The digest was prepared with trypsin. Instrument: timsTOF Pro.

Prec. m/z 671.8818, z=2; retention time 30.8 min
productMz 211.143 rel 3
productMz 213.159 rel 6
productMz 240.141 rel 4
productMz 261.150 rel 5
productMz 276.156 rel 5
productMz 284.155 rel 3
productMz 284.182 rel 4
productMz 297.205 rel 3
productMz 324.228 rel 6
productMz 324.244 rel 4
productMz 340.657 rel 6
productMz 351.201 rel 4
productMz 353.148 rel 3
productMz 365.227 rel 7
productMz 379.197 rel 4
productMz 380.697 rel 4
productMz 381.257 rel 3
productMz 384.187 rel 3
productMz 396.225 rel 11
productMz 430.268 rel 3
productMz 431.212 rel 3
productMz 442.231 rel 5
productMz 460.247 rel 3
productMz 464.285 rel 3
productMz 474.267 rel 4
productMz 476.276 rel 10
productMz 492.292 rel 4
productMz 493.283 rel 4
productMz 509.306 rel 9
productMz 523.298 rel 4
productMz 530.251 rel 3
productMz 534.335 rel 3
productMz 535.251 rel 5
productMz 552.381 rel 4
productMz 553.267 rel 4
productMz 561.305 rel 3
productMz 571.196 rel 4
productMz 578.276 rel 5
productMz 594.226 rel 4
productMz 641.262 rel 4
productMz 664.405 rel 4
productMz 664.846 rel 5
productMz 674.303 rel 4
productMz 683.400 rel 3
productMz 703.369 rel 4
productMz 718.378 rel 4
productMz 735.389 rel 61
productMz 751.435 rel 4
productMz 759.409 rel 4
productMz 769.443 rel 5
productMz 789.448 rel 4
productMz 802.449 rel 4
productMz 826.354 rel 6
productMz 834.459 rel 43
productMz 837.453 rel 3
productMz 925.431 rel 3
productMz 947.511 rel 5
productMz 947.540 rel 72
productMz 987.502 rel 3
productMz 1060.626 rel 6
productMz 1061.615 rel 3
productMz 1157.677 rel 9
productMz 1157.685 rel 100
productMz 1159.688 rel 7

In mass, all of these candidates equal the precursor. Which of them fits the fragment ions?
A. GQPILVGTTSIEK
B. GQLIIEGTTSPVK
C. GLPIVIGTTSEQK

A
Matching b and y ions: 9 for A, 2 for B and 1 for C.

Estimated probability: 0.99
Interpreted peaks:
int PI 211.143
int LV 213.159
y2 276.156
int PIL 324.228
b4-NH3 379.197
b4 396.225
int TSIE 431.212
y4 476.276
b5 509.306
y7 735.389
y8 834.459
y9 947.540
y10 1060.626
y11 1157.677